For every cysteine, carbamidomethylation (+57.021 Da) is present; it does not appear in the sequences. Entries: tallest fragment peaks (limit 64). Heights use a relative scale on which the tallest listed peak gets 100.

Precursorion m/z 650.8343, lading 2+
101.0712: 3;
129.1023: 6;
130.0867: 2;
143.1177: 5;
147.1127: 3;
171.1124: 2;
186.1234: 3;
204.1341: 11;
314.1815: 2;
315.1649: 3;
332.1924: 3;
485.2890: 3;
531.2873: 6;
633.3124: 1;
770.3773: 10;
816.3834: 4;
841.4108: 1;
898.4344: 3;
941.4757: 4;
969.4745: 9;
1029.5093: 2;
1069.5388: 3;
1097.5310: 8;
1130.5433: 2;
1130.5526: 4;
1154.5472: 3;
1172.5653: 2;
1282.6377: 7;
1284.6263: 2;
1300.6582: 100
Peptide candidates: {"GLTGRP[Oxidation]GDAGAQGK": "70%"}
Observed mass: 1299.654 Da
Fragment matches: Q immonium at 101.0712, y1-18 at 129.1023, y1-17 at 130.0867, a2 at 143.1177, y1 at 147.1127, b2 at 171.1124, y2-18 at 186.1234, y2 at 204.1341, y3-18 at 314.1815, y3-17 at 315.1649, y3 at 332.1924, y6 at 531.2873, b8 at 770.3773, y9 at 816.3834, b9 at 841.4108, b10 at 898.4344, a11 at 941.4757, b11 at 969.4745, y11 at 1029.5093, a12 at 1069.5388, b12 at 1097.5310, y12 at 1130.5526, b13 at 1154.5472, parent at 1300.6582

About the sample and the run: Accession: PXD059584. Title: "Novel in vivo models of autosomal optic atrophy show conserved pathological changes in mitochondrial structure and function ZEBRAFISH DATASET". The sample under study is from Danio rerio. Peptides were produced with trypsin as the protease. Recorded on Q Exactive. The software merged each recognised isotope cluster into one peak at charge 1.